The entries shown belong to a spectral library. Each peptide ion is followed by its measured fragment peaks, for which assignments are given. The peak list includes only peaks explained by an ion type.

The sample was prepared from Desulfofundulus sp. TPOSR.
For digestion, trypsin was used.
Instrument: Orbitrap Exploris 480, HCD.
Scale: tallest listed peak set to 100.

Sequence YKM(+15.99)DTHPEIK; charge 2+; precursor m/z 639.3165
	129.103; 100 <y1-H2O>
	136.077; 12 <Imm-Y>
	147.114; 17 <y1>
	260.199; 28 <y2>
	292.168; 23 <b2>
	486.297; 48 <y4>
	509.721; 24 <b8++>
	525.787; 15 <y9-CH4SO++>
	557.781; 22 <y9++>
	607.319; 37 <prec-CH4SO++>
	623.353; 10 <y5>
	630.310; 9 <prec-H2O++>
	792.330; 17 <b6>
	839.427; 25 <y7>
	922.471; 43 <y8-CH4SO>
	986.464; 47 <y8>
Est. probability: 0.99

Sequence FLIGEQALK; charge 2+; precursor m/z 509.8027
	101.072; 18 <Imm-Q>
	102.055; 30 <Imm-E>
	120.081; 100 <Imm-F>
	129.103; 93 <y1-H2O>
	147.114; 9 <y1>
	233.166; 87 <a2>
	261.160; 29 <b2>
	331.237; 12 <y3>
	627.354; 11 <y6-H2O>
	645.358; 60 <y6>
	758.444; 100 <y7>
	871.531; 14 <y8>
Est. probability: 0.95

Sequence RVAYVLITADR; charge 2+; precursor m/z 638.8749
	112.087; 7 <Imm-R-NH3>
	129.114; 2 <a1>
	136.076; 14 <Imm-Y>
	157.109; 13 <y1-H2O>
	158.093; 5 <y1-NH3>
	175.120; 82 <y1>
	187.071; 3 <internal AD>
	239.151; 3 <b2-NH3>
	256.177; 2 <b2>
	273.121; 8 <y2-NH3>
	290.145; 2 <y2>
	344.157; 7 <y3-NH3>
	361.185; 2 <y3>
	445.208; 7 <y4-NH3>
	449.779; 4 <b8-H2O++>
	458.788; 4 <b8++>
	462.232; 4 <y4>
	473.252; 3 <b4-NH3>
	490.280; 2 <b4>
	572.320; 3 <b5-NH3>
	575.314; 6 <y5>
	589.348; 9 <b5>
	629.870; 15 <prec-H2O++>
	630.362; 100 <prec-NH3++>
	674.436; 2 <a6>
	685.399; 4 <b6-NH3>
	688.405; 9 <y6>
	702.434; 18 <b6>
	815.517; 14 <b7>
	898.567; 2 <b8-H2O>
	899.542; 3 <b8-NH3>
	916.567; 7 <b8>
	950.534; 7 <y8>
	959.602; 2 <a9>
	987.602; 5 <b9>
	1021.574; 18 <y9>
	1085.597; 6 <b10-NH3>
	1102.629; 67 <b10>
	1120.641; 27 <y10>
Est. probability: 0.99